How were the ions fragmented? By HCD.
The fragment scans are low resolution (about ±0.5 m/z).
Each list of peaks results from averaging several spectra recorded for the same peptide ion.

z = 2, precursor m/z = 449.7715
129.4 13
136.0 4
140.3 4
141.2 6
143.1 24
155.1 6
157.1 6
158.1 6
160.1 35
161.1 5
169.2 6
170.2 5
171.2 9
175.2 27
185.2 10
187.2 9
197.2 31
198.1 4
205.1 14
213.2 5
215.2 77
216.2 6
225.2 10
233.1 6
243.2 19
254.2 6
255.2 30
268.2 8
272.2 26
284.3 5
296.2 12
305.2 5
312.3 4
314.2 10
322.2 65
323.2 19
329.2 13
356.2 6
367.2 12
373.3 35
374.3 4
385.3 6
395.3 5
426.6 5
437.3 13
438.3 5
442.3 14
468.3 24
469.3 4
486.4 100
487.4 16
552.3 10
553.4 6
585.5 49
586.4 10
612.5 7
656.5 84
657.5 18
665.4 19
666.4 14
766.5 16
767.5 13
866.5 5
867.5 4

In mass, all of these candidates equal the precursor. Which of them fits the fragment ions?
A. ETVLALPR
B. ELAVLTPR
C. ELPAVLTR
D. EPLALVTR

B; ELAVLTPR.

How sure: 99%
Marked peaks: {"157.1": "y1-H2O", "175.2": "y1", "215.2": "a2", "225.2": "b2-H2O", "243.2": "b2", "254.2": "y2-H2O", "255.2": "y2-NH3", "272.2": "y2", "296.2": "b3-H2O", "314.2": "b3", "356.2": "y3-NH3", "373.3": "y3", "374.3": "y3 13C", "395.3": "b4-H2O", "468.3": "y4-H2O", "486.4": "y4", "487.4": "y4 13C", "585.5": "y5", "586.4": "y5 13C", "656.5": "y6", "657.5": "y6 13C"}